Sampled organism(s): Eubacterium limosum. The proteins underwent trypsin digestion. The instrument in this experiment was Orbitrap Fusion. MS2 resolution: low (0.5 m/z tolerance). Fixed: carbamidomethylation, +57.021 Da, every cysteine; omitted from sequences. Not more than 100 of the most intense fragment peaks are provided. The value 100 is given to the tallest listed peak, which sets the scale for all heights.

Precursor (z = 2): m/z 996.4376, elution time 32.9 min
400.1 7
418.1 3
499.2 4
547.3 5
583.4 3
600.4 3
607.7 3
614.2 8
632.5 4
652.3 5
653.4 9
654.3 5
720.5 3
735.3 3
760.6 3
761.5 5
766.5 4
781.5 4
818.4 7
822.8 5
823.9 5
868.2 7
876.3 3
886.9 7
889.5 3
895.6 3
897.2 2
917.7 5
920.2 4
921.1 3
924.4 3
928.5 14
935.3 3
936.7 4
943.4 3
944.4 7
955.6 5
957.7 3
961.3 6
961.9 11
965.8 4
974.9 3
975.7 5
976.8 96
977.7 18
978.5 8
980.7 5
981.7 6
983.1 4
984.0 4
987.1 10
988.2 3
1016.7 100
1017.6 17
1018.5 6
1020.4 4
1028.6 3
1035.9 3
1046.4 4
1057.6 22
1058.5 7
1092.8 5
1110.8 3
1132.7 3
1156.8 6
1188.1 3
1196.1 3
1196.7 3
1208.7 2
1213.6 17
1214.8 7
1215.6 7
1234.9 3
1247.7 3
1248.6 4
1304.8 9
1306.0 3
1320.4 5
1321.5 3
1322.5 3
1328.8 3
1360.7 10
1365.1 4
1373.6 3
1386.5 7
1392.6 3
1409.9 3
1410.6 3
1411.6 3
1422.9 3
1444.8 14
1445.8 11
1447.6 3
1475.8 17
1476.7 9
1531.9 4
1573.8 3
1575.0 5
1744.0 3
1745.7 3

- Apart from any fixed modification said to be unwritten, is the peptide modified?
  No.

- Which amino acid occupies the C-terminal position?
  K = lysine.

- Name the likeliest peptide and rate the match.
  EQCVDFGVEFQTEEFK
Match confidence: 99%

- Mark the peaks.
  653.4 (y5); 781.5 (y6); 928.5 (y7); 1057.6 (y8); 1213.6 (y10); 1360.7 (y11); 1475.8 (y12); 1196.7 (y10-NH3); 400.1 (b3-H2O); 499.2 (b4-H2O); 614.2 (b5-H2O); 818.4 (b7-H2O); 654.3 (y5 13C); 1058.5 (y8 13C); 1214.8 (y10 13C); 1476.7 (y12 13C)

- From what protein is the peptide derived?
  Thioredoxin reductase (trxB_3, A0A6N3BGQ9), residues 67 to 82; it is shared, with other genes numbering 1.